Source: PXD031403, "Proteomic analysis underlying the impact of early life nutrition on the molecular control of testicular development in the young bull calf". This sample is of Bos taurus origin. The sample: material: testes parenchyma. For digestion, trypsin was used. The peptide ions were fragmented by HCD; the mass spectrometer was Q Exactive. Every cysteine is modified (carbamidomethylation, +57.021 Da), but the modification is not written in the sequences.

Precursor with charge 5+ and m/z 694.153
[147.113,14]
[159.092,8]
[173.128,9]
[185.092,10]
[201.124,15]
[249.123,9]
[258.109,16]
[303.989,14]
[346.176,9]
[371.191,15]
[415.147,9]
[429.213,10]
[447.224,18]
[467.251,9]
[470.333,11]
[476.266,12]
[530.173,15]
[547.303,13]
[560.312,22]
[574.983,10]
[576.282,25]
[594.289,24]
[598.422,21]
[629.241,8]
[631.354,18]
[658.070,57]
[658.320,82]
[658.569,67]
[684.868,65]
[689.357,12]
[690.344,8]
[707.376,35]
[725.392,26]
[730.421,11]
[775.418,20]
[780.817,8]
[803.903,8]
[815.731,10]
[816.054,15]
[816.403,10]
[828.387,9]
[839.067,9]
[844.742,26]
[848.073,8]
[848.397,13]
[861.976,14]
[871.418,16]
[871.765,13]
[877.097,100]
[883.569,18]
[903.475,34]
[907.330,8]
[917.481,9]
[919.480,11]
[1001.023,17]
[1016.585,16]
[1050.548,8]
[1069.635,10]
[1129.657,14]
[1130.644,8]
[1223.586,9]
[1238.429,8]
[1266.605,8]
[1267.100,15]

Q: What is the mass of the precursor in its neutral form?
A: With 1.00728 as the proton mass, (m/z − 1.00728) × 5 = 3465.729 Da.

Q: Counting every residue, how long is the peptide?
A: Its length is 29 residues.

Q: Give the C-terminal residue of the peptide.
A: K, that is, lysine.

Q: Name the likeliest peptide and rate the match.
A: ISYLTFLPSDDDVYDCKVEHWGLDKPLLK
Probability: 99%

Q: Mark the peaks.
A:
mz,ion
147.113,y1
159.092,imm. W
173.128,a2
201.124,b2
346.176,b3-H2O
415.147,PSDD internal
470.333,y4
530.173,PSDDD internal
560.312,b5-H2O
574.983,y14^3+
598.422,y5
629.241,PSDDDV internal
707.376,b6-H2O
725.392,b6
815.731,y20^3+
844.742,y21^3+
861.976,y14^2+
877.097,y22^3+
883.569,y8
919.480,y15^2+
1001.023,y16^2+
1050.548,y17^2+
1069.635,y9
1266.605,y21^2+
1267.100,y21^2+ isotope
Looks chimeric with: QEIIQDLAAMVR, 2+, precursor 693.87. Ions: b2 258.109, b3 371.191, y4 476.266, y5 547.303, y7 775.418, y8 903.475